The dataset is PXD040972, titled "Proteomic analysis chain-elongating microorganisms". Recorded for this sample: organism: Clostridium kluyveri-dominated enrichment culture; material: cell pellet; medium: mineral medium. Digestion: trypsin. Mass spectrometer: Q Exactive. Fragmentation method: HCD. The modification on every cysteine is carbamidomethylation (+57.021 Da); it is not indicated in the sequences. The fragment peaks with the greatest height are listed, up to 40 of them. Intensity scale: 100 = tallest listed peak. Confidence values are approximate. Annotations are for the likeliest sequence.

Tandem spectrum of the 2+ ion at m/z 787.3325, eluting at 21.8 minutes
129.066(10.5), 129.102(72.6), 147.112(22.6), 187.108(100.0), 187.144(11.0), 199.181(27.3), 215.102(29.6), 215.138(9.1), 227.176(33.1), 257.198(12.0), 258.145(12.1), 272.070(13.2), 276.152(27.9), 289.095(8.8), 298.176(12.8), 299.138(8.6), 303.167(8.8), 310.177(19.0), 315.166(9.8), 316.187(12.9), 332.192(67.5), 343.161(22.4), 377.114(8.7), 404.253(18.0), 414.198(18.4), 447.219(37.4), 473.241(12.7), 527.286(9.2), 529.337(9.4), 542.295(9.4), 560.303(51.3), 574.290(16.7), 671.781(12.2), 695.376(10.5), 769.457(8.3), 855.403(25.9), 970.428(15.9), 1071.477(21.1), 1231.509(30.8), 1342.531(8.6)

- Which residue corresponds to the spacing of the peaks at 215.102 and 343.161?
  The separation is 128.059, consistent with glutamine (Q) at residue mass 128.059.

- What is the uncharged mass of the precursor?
  Taking the proton mass 1.00728 off the m/z and then multiplying by 2 gives 1572.650 Da.

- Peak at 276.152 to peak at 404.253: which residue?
  Gap: 128.101 | Match: lysine (K) | Residue mass: 128.095

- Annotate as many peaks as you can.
  276.152 -> y_2 +KE; 404.253 -> y_3 +K; 695.376 -> y_6 +GSF; 855.403 -> y_7 +C; 970.428 -> y_8 +D; 1071.477 -> y_9 +T; 1231.509 -> y_10 +C; 215.102 -> b_2 +DV; 343.161 -> b_3 +Q; 258.145 -> y_2-H2O; 1342.531 -> y_11-NH3; 187.108 -> a_2; 315.166 -> a_3; 377.114 -> internal-CTD

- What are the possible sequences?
  DVQCTDCGSFKKE
Estimated confidence: confident

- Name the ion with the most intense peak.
  The ion a_2 gives the peak at m/z 187.108; it corresponds to the first 2 residues (DV), charge 1+, minus CO.

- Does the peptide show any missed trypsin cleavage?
  2 missed, following K11 and K12.